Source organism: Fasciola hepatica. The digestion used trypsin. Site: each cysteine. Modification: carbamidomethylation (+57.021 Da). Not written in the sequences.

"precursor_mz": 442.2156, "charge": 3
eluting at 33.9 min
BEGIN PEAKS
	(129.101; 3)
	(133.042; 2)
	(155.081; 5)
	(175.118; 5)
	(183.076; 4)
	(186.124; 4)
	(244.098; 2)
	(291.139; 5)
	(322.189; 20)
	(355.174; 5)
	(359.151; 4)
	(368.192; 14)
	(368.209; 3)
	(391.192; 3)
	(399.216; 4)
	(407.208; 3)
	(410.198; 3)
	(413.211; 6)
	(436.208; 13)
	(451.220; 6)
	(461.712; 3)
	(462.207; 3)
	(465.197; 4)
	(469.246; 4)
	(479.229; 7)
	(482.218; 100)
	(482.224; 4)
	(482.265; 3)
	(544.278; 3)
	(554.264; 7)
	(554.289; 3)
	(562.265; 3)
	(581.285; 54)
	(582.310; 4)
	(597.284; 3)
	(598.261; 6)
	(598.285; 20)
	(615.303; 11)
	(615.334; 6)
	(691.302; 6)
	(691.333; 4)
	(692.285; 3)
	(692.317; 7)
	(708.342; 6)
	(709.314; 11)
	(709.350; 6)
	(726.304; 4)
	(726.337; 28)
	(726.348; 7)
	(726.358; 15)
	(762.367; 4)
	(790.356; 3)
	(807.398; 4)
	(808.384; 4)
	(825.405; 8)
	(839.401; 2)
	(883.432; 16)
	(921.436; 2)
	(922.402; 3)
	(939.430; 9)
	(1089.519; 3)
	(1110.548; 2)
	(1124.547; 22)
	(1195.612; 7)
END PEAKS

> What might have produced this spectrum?
EAGKTEQVCFR (high, 99%)

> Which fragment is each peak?
175.118 (y1), 322.189 (y2), 482.218 (y3), 581.285 (y4), 709.350 (y5), 355.174 (y5(2+)), 939.430 (y7), 1124.547 (y9), 465.197 (y3-NH3), 692.317 (y5-NH3), 921.436 (y7-H2O), 922.402 (y7-NH3), 461.712 (y7-NH3(2+)), 554.264 (y9-NH3(2+)), 183.076 (b2-H2O), 368.192 (b4-H2O), 469.246 (b5-H2O), 598.285 (b6-H2O), 726.337 (b7-H2O), 825.405 (b8-H2O), 413.211 (b8-H2O(2+)), 436.208 (p-H2O(3+)), 186.124 (internal GK), 133.042 (imm. C(cam))

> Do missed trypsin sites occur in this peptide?
After K4; 1 in total.

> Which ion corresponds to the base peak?
The peak at m/z 482.218 is the ion y3, which here means the last 3 residues (CFR), charge 1+.

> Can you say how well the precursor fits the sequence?
Calculation gives m/z 442.2153, hence an error of +0.6 ppm.

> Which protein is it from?
Triosephosphate isomerase (S4UI50), residues 136 to 146; the same sequence is also encoded elsewhere (other genes: 1).